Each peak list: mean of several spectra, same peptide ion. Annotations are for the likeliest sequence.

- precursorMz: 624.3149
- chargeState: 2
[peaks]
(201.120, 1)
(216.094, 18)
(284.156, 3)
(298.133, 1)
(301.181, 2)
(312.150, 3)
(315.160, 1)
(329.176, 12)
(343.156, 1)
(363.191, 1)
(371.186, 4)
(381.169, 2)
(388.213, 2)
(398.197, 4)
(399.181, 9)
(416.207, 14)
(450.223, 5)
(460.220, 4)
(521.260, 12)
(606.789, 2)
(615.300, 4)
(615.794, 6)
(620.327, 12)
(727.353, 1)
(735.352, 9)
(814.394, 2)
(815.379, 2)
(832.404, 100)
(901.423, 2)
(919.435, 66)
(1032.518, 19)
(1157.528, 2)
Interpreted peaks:
363.191 → y3 +STR
450.223 → y4 +S
521.260 → y5 +A
620.327 → y6 +V
735.352 → y7 +D
832.404 → y8 +P
919.435 → y9 +S
460.220 → y9²⁺
1032.518 → y10 +I
216.094 → b2 +TN
329.176 → b3 +I
416.207 → b4 +S
727.353 → b7 +PDV
814.394 → y8-H2O
815.379 → y8-NH3
901.423 → y9-H2O
312.150 → b3-NH3
398.197 → b4-H2O
399.181 → b4-NH3
301.181 → a3
388.213 → a4
615.300 → p-H2O²⁺
615.794 → p-NH3²⁺
201.120 → internal-IS
315.160 → internal-NIS
Proposed peptide: TNISPDVASSTR - near certain, 99%
Theoretical neutral mass: 1246.6153 Da
Bond coverage: 8 of 11

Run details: Source species: Zea mays. The data were collected using CID fragmentation.